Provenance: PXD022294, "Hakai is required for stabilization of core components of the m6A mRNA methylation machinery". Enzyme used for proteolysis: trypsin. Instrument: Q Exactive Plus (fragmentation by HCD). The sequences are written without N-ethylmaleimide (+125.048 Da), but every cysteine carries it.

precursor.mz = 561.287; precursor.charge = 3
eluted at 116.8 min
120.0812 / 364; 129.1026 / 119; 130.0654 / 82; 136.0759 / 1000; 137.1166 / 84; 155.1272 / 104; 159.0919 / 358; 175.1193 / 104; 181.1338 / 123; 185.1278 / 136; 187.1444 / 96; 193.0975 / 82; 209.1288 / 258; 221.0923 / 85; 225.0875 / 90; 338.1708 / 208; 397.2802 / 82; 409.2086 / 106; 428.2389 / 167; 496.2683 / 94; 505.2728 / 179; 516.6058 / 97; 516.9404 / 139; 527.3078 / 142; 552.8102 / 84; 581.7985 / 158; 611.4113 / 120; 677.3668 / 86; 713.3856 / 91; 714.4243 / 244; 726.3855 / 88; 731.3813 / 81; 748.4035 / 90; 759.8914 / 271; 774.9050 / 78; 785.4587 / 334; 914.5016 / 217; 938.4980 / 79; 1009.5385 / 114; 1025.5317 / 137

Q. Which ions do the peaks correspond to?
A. 155.1272 -> y(1) +K[Label:13C(6)15N(2)]; 428.2389 -> y(3) +SW; 527.3078 -> y(4) +V; 713.3856 -> y(5) +W; 938.4980 -> y(8) +GPA; 1025.5317 -> y(9) +S; 581.7985 -> y(10)^2 +H; 731.3813 -> y(12)^2 +WL; 759.8914 -> y(13)^2 +G; 221.0923 -> b(2) +YG; 137.1166 -> y(1)-18; 193.0975 -> a(2); 136.0759 -> imm. Y; 159.0919 -> imm. W

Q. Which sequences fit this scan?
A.
  YGWLHSGPAWVSWK[Label:13C(6)15N(2)] (confidence 0.99)

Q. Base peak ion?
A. For m/z 136.0759, the assignment is imm. Y: the immonium ion of tyrosine.